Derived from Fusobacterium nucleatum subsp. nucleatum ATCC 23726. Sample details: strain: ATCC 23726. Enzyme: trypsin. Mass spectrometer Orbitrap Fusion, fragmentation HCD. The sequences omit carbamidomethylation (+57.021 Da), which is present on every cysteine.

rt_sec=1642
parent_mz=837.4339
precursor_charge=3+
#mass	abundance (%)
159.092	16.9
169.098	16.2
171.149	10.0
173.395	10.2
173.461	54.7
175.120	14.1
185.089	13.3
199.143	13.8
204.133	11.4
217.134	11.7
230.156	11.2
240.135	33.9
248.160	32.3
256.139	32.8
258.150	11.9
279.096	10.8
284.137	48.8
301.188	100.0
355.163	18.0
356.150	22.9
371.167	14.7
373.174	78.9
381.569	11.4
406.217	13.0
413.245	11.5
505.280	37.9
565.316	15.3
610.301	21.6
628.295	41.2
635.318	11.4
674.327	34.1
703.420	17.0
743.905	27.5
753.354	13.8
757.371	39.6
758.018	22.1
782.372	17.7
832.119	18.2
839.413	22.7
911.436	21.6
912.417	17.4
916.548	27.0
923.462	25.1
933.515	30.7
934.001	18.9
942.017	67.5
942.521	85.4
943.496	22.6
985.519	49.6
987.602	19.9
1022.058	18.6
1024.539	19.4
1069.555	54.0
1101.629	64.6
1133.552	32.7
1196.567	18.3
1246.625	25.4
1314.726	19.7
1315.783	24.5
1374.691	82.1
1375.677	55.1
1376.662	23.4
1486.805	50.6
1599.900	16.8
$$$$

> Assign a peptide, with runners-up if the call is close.
- KEDPASPWLGDNVNAGRLQTLTK (highly likely)

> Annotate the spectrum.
{"159.09": "imm(W)", "240.14": "b2-H2O", "248.16": "y2", "258.15": "b2", "355.16": "b3-H2O", "356.15": "b3-NH3", "373.17": "b3", "628.30": "b6", "743.91": "y14^2+", "753.35": "b14-H2O^2+", "911.44": "b8", "916.55": "y8", "933.52": "y17-NH3^2+", "942.02": "y17^2+", "942.52": "y17^2+ isotope", "985.52": "y18^2+", "987.60": "y9", "1069.56": "y20^2+", "1101.63": "y10", "1196.57": "b11", "1314.73": "y12", "1486.81": "y14", "1599.90": "y15"}

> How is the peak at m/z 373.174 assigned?
The signal at m/z 373.174 corresponds to b3, namely the first 3 residues (KED), charge 1+.

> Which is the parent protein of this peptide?
Major outer membrane protein (HMPREF0397_1003, D5RCR8), residues 77 to 99.